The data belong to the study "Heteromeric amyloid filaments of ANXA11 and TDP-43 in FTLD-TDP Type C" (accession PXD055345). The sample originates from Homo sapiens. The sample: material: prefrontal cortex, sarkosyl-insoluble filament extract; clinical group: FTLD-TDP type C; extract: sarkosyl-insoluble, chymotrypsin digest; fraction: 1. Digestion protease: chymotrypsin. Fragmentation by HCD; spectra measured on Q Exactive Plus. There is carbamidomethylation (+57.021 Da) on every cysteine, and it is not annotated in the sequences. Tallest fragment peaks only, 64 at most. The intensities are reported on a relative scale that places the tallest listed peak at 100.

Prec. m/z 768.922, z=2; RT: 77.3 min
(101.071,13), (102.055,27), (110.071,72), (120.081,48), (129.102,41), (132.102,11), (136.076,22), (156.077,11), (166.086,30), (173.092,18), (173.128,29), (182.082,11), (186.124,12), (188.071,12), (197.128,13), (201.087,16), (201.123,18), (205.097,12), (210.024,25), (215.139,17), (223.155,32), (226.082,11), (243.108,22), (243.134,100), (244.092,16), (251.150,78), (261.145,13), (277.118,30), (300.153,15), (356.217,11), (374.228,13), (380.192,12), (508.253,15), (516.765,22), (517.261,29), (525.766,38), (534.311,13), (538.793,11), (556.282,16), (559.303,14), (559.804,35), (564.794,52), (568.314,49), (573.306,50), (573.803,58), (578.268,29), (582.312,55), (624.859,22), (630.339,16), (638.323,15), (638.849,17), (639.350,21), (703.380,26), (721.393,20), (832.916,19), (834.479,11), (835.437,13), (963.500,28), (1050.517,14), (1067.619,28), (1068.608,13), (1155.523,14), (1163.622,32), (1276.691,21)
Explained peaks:
132.102 → y1+
261.145 → y2+
374.228 → y3+
251.150 → b2+
380.192 → b3+
721.393 → b6+
835.437 → b7+
963.500 → b8+
1050.517 → b9+
525.766 → b9++
1163.622 → b10+
582.312 → b10++
1276.691 → b11+
638.849 → b11++
703.380 → b12++
243.134 → y2-H2O+
356.217 → y3-H2O+
516.765 → b9-H2O++
517.261 → b9-NH3++
573.306 → b10-H2O++
573.803 → b10-NH3++
630.339 → b11-NH3++
223.155 → a2+
173.128 → int(SL-CO)
201.123 → int(SL)
243.108 → int(NQ)
101.071 → imm(Q)
102.055 → imm(E)
110.071 → imm(H)
639.350 → b11++ M+1
Putative IDs:
  HLEKNVNQSLLEL | 0.99
Modified residues: none
Calculated mass: 1535.8308 Da
Matched intensity: 56%
Bonds covered: 9 of 12
Taxon: Homo sapiens
Residues whose order the peaks leave open: H1-L2, K4-V6